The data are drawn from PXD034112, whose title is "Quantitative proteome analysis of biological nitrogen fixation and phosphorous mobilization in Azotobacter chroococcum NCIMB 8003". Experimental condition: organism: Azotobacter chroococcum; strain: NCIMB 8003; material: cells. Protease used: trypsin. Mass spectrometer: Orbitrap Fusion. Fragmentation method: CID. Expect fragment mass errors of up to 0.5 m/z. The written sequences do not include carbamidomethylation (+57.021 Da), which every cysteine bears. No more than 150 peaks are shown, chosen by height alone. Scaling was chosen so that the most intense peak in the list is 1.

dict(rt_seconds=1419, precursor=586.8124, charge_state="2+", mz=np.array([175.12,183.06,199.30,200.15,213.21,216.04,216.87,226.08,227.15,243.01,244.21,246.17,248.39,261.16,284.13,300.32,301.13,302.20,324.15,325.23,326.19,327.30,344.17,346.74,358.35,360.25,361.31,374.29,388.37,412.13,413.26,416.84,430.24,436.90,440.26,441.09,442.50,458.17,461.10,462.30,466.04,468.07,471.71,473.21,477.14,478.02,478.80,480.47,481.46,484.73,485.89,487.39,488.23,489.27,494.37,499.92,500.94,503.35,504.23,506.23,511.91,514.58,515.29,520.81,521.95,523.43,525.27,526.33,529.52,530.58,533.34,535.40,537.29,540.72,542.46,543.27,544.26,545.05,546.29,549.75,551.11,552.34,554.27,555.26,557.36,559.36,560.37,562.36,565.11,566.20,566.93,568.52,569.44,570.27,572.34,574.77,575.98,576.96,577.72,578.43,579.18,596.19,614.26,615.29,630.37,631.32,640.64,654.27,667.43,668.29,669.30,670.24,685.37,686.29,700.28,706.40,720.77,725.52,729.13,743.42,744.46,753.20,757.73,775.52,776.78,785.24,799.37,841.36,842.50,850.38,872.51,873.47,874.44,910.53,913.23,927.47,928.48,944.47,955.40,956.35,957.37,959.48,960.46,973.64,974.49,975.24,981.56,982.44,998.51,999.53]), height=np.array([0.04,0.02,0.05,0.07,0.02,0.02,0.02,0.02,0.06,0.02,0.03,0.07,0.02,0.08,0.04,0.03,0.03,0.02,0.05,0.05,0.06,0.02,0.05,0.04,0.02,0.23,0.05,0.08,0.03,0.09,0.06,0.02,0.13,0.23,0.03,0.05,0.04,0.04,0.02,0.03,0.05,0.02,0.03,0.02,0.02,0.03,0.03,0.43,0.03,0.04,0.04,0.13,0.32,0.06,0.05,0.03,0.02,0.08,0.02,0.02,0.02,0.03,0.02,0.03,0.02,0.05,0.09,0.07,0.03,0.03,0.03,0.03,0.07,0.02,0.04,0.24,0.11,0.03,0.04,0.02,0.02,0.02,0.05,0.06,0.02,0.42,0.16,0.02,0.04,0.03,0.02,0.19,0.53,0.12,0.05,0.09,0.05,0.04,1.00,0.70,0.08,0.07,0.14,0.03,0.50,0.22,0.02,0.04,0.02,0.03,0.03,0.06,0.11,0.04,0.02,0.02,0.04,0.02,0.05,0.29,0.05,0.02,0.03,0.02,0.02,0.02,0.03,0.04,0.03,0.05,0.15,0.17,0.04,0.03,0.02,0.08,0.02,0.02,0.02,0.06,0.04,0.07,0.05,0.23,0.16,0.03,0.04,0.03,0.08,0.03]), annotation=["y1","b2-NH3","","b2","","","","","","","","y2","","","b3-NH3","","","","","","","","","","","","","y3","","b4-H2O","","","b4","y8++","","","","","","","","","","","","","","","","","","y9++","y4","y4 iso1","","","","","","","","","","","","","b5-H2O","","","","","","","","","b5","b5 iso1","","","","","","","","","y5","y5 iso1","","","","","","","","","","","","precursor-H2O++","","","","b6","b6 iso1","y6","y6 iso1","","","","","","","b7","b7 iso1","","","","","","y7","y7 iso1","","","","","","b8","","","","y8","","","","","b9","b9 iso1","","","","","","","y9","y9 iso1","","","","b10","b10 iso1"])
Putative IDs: {"AQTEIAANQAR": 0.99}
PTMs: none
Molecular formula: C47H81N17O18
Precursor error: +13.4 ppm
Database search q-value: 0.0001
Neutral mass: 1171.610 Da